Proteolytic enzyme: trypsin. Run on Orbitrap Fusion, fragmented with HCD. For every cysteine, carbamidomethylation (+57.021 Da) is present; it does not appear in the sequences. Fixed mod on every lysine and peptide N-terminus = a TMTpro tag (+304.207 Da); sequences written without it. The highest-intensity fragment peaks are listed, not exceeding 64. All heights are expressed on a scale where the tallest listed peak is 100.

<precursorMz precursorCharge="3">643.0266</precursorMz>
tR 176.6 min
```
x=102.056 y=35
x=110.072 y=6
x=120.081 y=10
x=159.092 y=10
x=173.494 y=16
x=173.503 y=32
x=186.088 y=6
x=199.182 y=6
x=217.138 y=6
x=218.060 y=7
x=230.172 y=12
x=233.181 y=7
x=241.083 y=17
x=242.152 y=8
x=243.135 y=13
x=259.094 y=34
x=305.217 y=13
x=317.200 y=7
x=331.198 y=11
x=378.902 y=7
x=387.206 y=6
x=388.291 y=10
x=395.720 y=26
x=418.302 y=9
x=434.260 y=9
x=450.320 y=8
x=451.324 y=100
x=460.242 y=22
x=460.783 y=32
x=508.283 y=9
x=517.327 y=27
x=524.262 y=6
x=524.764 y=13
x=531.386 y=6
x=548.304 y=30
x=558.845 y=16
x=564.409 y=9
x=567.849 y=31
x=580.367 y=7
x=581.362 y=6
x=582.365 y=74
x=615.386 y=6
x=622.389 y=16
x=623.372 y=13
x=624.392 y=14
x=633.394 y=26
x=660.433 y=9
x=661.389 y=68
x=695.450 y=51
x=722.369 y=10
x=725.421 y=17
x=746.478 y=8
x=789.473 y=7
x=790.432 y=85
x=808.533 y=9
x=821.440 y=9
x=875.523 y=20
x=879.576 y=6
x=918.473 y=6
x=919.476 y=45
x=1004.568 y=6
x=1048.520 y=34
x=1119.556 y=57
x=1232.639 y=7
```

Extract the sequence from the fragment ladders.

At charge 3+, a precursor m/z of 643.0266 gives a neutral mass of 1926.058 Da.

y ladder, read from the C-terminal end, beginning with water plus a proton (19.018):
y1 451.324: +432.306 = K(+304.21)
y2 582.365: +131.041 = M
y3 695.450: +113.085 = L/I
y4 808.533: +113.083 = L/I
y5 879.576: +71.043 = A
From the last y ion up to MH+: 1047.49 = a gap (residues unknown)

Stepping through the b ions from the N-terminus, beginning from a proton (1.007):
b1 434.260: +433.253 = E with the terminal +304.21
b2 548.304: +114.044 = N
b3 661.389: +113.085 = L/I
b4 790.432: +129.043 = E
b5 919.476: +129.044 = E
b6 1048.520: +129.044 = E
b7 1119.556: +71.036 = A
b8 1232.639: +113.083 = L/I
What remains between the final b ion and the whole peptide (MH+, less water)? 676.42 = a gap (residues unknown)

Spectrum assigned to ENLEEEAIIMK (calc. 1926.063 Da). The mass differences alone cannot distinguish L from I.

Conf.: firm
Fragment ions: 102.06 imm. E | 241.08 internal EE-H2O | 243.14 internal LE | 259.09 internal EE | 305.22 tag ion | 434.26 b1 | 451.32 y1 | 548.30 b2 | 582.37 y2 | 633.39 a3 | 661.39 b3 | 695.45 y3 | 790.43 b4 | 808.53 y4 | 879.58 y5 | 919.48 b5 | 1048.52 b6 | 1119.56 b7 | 1232.64 b8